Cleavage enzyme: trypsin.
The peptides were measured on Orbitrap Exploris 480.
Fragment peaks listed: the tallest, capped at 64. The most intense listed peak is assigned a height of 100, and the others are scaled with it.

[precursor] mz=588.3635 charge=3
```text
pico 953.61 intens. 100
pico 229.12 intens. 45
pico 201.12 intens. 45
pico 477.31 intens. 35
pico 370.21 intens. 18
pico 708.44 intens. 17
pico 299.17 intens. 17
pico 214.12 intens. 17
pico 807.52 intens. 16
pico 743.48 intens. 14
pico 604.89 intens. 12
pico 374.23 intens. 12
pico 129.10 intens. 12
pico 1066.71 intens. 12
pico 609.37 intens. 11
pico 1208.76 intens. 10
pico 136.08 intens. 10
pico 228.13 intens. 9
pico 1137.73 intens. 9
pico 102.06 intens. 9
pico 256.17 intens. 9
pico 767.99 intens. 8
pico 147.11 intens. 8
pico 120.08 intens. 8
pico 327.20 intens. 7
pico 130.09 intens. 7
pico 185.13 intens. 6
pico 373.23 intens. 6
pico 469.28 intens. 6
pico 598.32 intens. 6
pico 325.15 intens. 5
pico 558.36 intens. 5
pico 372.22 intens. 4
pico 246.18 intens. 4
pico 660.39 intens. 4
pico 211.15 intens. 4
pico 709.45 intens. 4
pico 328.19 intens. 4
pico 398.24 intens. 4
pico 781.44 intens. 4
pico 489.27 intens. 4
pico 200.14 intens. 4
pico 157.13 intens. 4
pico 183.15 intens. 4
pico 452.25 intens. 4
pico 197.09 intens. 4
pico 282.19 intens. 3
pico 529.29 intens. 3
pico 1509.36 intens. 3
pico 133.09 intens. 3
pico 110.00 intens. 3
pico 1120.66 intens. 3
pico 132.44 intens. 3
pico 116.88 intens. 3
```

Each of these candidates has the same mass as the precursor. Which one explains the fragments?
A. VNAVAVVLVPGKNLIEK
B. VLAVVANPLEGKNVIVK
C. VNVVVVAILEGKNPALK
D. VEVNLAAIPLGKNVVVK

Option D. Per candidate, the matched b and y ions number 2 for A, 2 for B, 2 for C and 14 for D.

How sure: 99%
Assigned peaks: 102.06 immonium E, 129.10 y1-H2O+, 130.09 y1-NH3+, 147.11 y1+, 157.13 int LA-CO, 185.13 int LA, 200.14 int NL-CO, 201.12 a2+, 214.12 int VN, 228.13 int NL, 229.12 b2+, 246.18 y2+, 256.17 int LAA, 299.17 int NLA, 327.20 int VNL, 328.19 b3+, 370.21 int NLAA, 398.24 int VNLA, 477.31 y9++, 558.36 y5+, 604.89 y12++, 609.37 int PLGKNV, 660.39 b13++, 743.48 y7+, 767.99 y15++, 953.61 y9+, 1066.71 y10+, 1137.73 y11+, 1208.76 y12+